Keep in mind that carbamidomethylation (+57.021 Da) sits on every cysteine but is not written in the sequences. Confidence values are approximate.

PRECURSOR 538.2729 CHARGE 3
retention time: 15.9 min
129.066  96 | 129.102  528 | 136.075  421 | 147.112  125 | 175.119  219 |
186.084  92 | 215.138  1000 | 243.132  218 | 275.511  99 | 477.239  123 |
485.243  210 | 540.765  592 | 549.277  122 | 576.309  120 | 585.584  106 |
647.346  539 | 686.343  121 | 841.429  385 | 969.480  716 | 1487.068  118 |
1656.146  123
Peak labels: y1+ = 175.119 | y4+ = 477.239 | y5+ = 576.309 | y6+ = 647.346 | y8+ = 841.429 | y10+ = 969.480 | y10++ = 485.243 | y11++ = 549.277 | b2+ = 243.132 | y11-NH3++ = 540.765 | a2+ = 215.138 | internal-GA = 129.066
Assignment: LESSVQGAGHAVSNTR (near certain)
Mods: none | Formula: C65H109N23O25 | Monoisotopic mass: 1611.7965 Da | Backbone bonds with an ion: 8 of 15 | Neutral mass: 1611.797 Da | Stretches of unproven order: L1-E2, S3-V5, G7-A8, G9-H10, S13-T15

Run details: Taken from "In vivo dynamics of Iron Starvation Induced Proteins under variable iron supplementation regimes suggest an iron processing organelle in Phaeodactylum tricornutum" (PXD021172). The sample was taken from Phaeodactylum tricornutum. The sample: material: cells. Peptides were produced with trypsin as the protease. The mass spectrometer was Q Exactive Plus.